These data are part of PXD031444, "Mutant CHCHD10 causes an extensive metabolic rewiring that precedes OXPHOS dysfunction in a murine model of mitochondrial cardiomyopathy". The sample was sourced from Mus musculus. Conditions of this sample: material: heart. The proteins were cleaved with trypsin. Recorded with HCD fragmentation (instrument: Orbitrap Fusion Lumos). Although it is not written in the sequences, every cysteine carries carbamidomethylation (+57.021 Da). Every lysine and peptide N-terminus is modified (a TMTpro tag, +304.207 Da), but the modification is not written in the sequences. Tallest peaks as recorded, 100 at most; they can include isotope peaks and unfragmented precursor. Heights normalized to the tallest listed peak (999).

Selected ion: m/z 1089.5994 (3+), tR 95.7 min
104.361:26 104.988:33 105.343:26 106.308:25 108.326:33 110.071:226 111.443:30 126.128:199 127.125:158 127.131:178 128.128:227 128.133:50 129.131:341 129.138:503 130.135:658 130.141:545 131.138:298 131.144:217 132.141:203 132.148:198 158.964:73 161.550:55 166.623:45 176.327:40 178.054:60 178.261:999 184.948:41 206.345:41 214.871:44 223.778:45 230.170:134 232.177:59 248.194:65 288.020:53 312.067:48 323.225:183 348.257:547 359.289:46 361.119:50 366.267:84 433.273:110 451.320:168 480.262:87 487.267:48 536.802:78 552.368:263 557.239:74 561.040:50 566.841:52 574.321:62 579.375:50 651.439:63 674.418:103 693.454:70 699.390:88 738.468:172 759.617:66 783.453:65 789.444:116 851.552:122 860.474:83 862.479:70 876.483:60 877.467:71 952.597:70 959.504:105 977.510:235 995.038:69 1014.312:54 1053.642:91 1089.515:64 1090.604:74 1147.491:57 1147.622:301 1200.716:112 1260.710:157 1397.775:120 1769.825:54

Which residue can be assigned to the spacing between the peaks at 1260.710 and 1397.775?
Gap: 137.065 | Match: histidine (H) | Residue mass: 137.059

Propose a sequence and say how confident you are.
{"QQLDSTIGIHPVCAEIFTTLSVTK": 0.90}

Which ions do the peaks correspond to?
110.071 is imm H, 126.128 is reporter, 127.125 is reporter, 127.131 is reporter, 128.128 is reporter, 128.133 is reporter, 129.131 is reporter, 129.138 is reporter, 130.135 is reporter, 130.141 is reporter, 131.138 is reporter, 131.144 is reporter, 132.141 is reporter, 132.148 is reporter, 361.119 is internal-CAE, 433.273 is b1, 451.320 is y1, 552.368 is y2, 557.239 is internal-PVCAE, 651.439 is y3, 674.418 is b3, 699.390 is b10 2+, 738.468 is y4, 789.444 is b4, 851.552 is y5, 876.483 is b5, 877.467 is b13 2+, 952.597 is y6, 959.504 is b6-H2O, 977.510 is b6, 995.038 is y15-H2O 2+, 1053.642 is y7, 1147.622 is b8, 1200.716 is y8, 1260.710 is b9, 1397.775 is b10

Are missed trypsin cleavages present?
No, none.

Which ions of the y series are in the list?
y1, y2, y3, y4, y5, y6, y7 and y8.

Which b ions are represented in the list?
b1, b3, b4, b5, b6, b8, b9, b10 and b13.